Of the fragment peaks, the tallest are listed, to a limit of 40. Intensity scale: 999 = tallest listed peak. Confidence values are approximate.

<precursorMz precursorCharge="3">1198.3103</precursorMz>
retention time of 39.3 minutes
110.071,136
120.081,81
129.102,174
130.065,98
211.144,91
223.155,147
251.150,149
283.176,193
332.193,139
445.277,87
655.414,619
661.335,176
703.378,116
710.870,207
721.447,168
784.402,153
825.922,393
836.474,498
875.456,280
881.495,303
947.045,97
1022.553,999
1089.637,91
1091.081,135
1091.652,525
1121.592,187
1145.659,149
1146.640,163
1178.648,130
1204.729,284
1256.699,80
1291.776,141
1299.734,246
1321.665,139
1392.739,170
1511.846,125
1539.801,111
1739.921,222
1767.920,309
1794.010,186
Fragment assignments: 332.193 (y3) | 445.277 (y4) | 836.474 (y15++) | 251.150 (b2) | 1321.665 (b11) | 661.335 (b11++) | 710.870 (b12++) | 784.402 (b13++) | 1767.920 (b15) | 129.102 (y1-H2O) | 825.922 (b14-H2O++) | 875.456 (b15-H2O++) | 223.155 (a2) | 1739.921 (a15) | 283.176 (internal PGK) | 110.071 (immonium H) | 120.081 (immonium F)
Shortlist:
#1 HIQTLRDWGVDVFTVPGKGYSLPEPIQ[Deamidated]LLNAK (65%)
#2 HIQTLRDWGVDVFTVPGKGYSLPEPIQLLNAK at M+1 (20%)
A deamidated peptide is hard to tell from a heavier isotope of the unmodified one.
Protein: Bifunctional ligase/repressor BirA (birA, P06709); Location: 39-70

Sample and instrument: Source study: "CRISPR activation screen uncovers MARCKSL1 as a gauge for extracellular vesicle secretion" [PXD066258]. The material is from Homo sapiens. Digested with trypsin. Fragmentation | HCD.